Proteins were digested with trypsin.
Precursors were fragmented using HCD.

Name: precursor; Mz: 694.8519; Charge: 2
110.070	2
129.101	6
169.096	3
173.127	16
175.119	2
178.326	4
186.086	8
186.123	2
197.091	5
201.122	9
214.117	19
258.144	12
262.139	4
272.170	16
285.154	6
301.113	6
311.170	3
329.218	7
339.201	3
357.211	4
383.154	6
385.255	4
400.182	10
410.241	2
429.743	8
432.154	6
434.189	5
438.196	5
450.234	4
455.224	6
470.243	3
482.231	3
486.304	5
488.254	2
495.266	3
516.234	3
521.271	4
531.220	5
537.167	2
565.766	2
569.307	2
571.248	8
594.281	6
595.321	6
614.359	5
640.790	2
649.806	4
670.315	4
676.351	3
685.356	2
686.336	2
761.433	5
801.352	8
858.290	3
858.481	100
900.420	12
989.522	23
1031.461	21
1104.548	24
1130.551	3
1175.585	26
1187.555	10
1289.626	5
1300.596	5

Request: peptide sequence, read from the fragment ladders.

The neutral mass of the precursor (m/z 694.8519, 2+) is 1387.689 Da.

Series: y; read from: C-terminus; start: water plus a proton (19.018):
y1 175.119: +156.101 = R
y2 272.170: +97.051 = P
y3 385.255: +113.085 = L/I
y4 486.304: +101.049 = T
y5 614.359: +128.055 = Q
y6 761.433: +147.074 = F
y7 858.481: +97.048 = P
y8 989.522: +131.041 = M
y9 1104.548: +115.026 = D
y10 1175.585: +71.037 = A
y11 1289.626: +114.041 = N
Spacing between the final y ion and MH+: 99.07 = V

The b series is read from the N-terminus and starts from a proton (1.007):
b2 214.117: +213.110 = maybe G + R, or N + V; order not shown
b3 285.154: +71.037 = A
b4 400.182: +115.028 = D
b5 531.220: +131.038 = M

This spectrum was matched to VNADMPFQTIPR, which has a computed mass of 1387.692 Da. The ladders do not distinguish L from I.

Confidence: 99%
Marked peaks:
  175.12 y1
  186.09 internal NA
  186.12 a2
  197.09 b2-NH3
  214.12 b2
  272.17 y2
  285.15 b3
  301.11 internal NAD
  383.15 b4-NH3
  385.26 y3
  400.18 b4
  429.74 y7^2+
  432.15 internal NADM
  486.30 y4
  495.27 y8^2+
  531.22 b5
  614.36 y5
  686.34 precursor-NH3^2+
  761.43 y6
  858.48 y7
  989.52 y8
  1104.55 y9
  1175.59 y10
  1289.63 y11